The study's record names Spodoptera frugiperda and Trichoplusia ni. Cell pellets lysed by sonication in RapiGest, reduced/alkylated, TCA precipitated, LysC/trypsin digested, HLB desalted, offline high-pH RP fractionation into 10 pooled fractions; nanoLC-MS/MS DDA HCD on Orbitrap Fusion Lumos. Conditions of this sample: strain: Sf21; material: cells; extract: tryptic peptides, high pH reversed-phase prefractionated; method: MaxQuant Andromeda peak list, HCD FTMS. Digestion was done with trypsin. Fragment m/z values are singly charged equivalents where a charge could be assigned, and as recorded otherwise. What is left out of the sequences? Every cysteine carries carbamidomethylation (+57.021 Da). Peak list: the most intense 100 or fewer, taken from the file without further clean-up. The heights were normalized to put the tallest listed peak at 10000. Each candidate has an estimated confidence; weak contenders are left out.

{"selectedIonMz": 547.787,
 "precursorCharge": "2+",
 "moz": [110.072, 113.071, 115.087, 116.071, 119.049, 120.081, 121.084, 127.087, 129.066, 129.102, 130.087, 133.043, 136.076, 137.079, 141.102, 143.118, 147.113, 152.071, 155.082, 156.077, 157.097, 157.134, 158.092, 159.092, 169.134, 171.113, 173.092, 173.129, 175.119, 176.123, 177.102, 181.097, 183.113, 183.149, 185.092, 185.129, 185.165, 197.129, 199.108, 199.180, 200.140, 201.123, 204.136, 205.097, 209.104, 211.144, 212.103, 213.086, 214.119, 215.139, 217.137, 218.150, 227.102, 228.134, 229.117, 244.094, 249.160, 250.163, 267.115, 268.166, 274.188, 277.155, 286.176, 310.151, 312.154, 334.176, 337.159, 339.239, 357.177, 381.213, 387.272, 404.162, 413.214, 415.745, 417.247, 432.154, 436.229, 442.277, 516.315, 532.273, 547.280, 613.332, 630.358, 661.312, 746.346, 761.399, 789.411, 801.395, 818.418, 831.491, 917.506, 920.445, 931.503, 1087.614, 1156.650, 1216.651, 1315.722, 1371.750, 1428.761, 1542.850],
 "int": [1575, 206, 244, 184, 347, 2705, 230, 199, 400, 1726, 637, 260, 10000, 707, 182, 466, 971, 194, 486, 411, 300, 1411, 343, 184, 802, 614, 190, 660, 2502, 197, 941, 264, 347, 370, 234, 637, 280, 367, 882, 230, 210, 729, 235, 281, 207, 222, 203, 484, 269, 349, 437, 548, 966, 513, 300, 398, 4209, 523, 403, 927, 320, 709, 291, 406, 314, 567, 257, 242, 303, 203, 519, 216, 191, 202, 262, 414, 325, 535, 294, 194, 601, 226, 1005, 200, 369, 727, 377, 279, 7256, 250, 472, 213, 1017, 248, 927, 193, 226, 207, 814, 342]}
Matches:
#1 YLGMNEIVR (99%)
Theoretical neutral mass: 1093.5590 Da; Intensity explained: 49%; Cleavages seen: 8 of 8; Residues the ladder does not order: none
Peak labels: 136.076 Imm-Y, 137.079 Imm-Y isotope, 143.118 int. LG-CO, 158.092 y1-NH3, 171.113 int. LG, 175.119 y1, 176.123 y1 isotope, 244.094 int. NE, 249.160 a2, 250.163 a2 isotope, 274.188 y2, 277.155 b2, 334.176 b3, 357.177 int. NEI, 387.272 y3, 432.154 int. GMNE, 516.315 y4, 613.332 y5-NH3, 630.358 y5, 761.399 y6, 801.395 y7-NH3, 818.418 y7, 931.503 y8